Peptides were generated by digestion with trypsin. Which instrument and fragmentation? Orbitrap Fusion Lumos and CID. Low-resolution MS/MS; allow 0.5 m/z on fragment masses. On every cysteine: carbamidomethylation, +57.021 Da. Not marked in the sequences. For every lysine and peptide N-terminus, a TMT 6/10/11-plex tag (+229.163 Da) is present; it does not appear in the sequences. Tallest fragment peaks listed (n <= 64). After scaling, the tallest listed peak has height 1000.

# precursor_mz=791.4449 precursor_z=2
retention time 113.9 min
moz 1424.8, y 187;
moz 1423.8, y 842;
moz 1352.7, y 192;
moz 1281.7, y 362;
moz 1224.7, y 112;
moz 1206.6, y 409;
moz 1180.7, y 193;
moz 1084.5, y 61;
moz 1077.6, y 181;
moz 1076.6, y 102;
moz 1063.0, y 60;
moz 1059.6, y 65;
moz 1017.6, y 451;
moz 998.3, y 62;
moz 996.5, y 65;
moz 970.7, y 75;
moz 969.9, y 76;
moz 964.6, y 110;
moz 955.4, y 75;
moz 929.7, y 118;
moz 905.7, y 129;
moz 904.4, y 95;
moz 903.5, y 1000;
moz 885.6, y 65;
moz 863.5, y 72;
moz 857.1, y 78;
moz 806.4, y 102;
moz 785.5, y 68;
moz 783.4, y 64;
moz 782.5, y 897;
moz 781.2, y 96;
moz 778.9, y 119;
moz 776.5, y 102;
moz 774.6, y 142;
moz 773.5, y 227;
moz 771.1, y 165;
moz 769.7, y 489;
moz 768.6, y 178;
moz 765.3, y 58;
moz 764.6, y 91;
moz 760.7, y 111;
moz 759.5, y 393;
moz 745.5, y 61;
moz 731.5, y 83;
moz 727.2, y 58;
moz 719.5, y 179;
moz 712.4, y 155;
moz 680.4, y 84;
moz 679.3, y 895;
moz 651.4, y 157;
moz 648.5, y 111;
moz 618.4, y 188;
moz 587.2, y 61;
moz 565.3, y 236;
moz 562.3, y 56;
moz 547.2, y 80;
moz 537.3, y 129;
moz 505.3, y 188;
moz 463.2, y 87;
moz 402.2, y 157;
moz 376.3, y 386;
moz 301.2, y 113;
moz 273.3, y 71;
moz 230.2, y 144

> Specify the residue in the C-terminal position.
Lysine (K)

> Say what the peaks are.
376.3: y1 +K
505.3: y2 +E
618.4: y3 +L
719.5: y4 +T
806.4: y5 +S
903.5: y6 +P
1017.6: y7 +N
1180.7: y8 +Y
1281.7: y9 +T
301.2: b1 +A
402.2: b2 +T
565.3: b3 +Y
679.3: b4 +N
776.5: b5 +P
863.5: b6 +S
964.6: b7 +T
1077.6: b8 +L
1206.6: b9 +E
885.6: y6-H2O
547.2: b3-H2O
1059.6: b8-H2O
273.3: a1
537.3: a3
651.4: a4
782.5: prec-H2O++
680.4: b4 isotope
904.4: y6 isotope

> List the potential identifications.
ATYNPSTLEK 0.99

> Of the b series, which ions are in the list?
b1, b2, b3, b4, b5, b6, b7, b8 and b9.

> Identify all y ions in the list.
y1, y2, y3, y4, y5, y6, y7, y8 and y9.

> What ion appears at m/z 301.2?
m/z 301.2 represents b1, namely the first residue (A), charge 1+.